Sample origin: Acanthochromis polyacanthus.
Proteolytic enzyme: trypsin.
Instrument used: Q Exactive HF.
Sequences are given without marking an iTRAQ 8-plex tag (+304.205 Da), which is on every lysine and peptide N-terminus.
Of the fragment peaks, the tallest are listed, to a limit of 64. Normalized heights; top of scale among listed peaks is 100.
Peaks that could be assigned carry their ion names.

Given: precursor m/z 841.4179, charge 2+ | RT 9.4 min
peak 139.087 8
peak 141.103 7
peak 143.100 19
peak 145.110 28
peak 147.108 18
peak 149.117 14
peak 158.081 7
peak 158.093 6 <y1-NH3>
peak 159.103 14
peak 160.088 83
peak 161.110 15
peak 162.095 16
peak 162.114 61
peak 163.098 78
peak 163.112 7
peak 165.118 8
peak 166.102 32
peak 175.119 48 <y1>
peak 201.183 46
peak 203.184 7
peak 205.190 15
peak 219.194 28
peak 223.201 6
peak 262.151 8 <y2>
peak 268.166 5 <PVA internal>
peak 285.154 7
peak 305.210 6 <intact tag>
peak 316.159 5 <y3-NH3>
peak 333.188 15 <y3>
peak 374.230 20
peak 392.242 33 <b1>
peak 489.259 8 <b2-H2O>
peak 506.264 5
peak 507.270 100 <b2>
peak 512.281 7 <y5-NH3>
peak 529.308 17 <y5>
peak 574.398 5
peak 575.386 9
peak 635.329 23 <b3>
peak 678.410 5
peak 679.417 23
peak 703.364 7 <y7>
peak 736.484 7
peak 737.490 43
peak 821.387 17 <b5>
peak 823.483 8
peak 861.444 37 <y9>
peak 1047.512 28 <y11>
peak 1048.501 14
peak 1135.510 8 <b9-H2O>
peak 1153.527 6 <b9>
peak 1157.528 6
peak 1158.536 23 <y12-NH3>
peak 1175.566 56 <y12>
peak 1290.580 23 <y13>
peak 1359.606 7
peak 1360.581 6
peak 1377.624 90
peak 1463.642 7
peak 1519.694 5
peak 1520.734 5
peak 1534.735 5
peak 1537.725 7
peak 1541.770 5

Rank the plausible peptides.
SDQGEGTSSPVASR (0.99)

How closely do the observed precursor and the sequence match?
theoretical_mz=841.4184; error=-0.5 ppm.

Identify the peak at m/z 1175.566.
The peak at m/z 1175.566 is assigned to y12, which represents the last 12 residues (QGEGTSSPVASR), charge 1+.